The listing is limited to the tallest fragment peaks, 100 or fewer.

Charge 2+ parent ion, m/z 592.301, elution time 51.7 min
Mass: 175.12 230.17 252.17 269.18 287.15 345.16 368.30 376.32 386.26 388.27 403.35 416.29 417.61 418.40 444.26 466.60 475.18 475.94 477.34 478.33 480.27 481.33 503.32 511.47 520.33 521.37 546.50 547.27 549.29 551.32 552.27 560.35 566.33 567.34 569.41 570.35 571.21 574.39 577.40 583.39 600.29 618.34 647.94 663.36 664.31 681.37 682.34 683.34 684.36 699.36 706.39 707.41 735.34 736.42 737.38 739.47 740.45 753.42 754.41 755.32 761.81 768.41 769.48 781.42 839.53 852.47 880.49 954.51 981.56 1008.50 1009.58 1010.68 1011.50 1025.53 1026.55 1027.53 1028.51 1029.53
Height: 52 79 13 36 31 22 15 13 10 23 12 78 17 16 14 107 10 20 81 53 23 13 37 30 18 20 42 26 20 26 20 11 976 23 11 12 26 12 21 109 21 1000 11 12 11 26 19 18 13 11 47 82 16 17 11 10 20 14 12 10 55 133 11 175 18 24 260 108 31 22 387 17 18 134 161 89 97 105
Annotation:
- 175.12: y1
- 287.15: y2-NH3
- 388.27: a1
- 416.29: b1
- 503.32: b2
- 566.33: y4
- 567.34: y4 isotope
- 583.39: precursor-H2O++
- 600.29: b3-H2O
- 618.34: b3
- 681.37: y5
- 768.41: y6
- 769.48: y6 isotope
- 781.42: b4
- 852.47: a5
- 880.49: b5
- 981.56: a6
- 1009.58: b6
- 1010.68: b6 isotope
Sequence: (+229.16)-WSDYVER
Reliability: confident, 99%
Also possible: nothing close
PTMs: a TMT 6/10/11-plex tag on the N-terminus
Theoretical neutral mass: 1182.5872 Da
Explained intensity: 63%
Bonds covered: 6 of 6
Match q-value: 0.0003
Organism: Homo sapiens
Neutral mass: 1182.587 Da

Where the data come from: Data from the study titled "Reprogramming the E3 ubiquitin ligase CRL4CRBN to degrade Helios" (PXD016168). The sample was taken from Homo sapiens. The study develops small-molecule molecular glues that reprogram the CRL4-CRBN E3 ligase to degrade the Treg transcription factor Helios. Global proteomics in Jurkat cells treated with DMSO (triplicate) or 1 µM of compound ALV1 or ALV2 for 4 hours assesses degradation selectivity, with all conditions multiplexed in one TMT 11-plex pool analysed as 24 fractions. Digestion was done with trypsin. Acquired on Orbitrap Fusion Lumos with CID. Low-resolution MS/MS; allow 0.5 m/z on fragment masses.